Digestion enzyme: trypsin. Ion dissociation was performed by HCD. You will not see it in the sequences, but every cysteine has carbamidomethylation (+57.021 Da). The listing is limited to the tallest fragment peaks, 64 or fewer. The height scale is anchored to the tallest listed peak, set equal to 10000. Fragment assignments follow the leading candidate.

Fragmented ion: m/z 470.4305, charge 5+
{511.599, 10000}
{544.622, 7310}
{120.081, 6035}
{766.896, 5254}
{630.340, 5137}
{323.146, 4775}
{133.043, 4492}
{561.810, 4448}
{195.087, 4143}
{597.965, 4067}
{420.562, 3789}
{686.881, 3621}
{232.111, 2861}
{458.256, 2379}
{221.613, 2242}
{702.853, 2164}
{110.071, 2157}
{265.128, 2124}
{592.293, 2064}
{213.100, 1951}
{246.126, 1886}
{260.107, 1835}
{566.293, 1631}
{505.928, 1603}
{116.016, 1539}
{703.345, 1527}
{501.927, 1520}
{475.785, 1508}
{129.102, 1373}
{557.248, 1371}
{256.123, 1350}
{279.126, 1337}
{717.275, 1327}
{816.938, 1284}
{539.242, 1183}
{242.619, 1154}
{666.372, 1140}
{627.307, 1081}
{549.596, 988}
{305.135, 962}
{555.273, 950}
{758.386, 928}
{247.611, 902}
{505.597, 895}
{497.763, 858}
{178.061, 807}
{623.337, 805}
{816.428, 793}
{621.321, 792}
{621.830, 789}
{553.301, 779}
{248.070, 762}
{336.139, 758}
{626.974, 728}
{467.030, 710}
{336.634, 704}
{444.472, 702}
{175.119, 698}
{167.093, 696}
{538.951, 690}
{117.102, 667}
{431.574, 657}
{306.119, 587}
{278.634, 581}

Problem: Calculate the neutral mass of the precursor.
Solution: Neutral mass: 2347.116 Da; formula: (m/z − 1.00728) × 5.

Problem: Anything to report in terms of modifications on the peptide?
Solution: No modification to report.

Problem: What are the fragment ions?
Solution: 110.07 (immonium H) | 120.08 (immonium F) | 129.10 (y1-H2O) | 133.04 (immonium C(cam)) | 167.09 (a2) | 195.09 (b2) | 232.11 (internal CV-CO) | 248.07 (internal SC) | 260.11 (internal CV) | 279.13 (b5(2+)) | 305.14 (b3-H2O) | 306.12 (b3-NH3) | 323.15 (b3) | 420.56 (y10(3+)) | 458.26 (y11(3+)) | 467.03 (prec-NH3(5+)) | 475.79 (y7(2+)) | 511.60 (y12(3+)) | 544.62 (y13(3+)) | 553.30 (y9-NH3(2+)) | 557.25 (b5) | 561.81 (y9(2+)) | 597.97 (y14(3+)) | 621.83 (y10-NH3(2+)) | 626.97 (y15(3+)) | 627.31 (y15(3+) iso1) | 630.34 (y10(2+)) | 666.37 (y5) | 686.88 (y11(2+)) | 717.28 (b6) | 758.39 (y12-NH3(2+)) | 766.90 (y12(2+)) | 816.43 (y13(2+))

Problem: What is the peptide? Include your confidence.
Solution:
1. GHQFSCVCLHGDRKPHERK | firm, 99%

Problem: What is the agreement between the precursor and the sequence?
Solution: The calculated value is m/z 470.4308, and the resulting error is -0.6 ppm.

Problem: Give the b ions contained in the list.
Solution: b2, b3, b5 and b6.

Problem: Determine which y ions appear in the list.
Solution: y5, y7, y9, y10, y11, y12, y13, y14 and y15.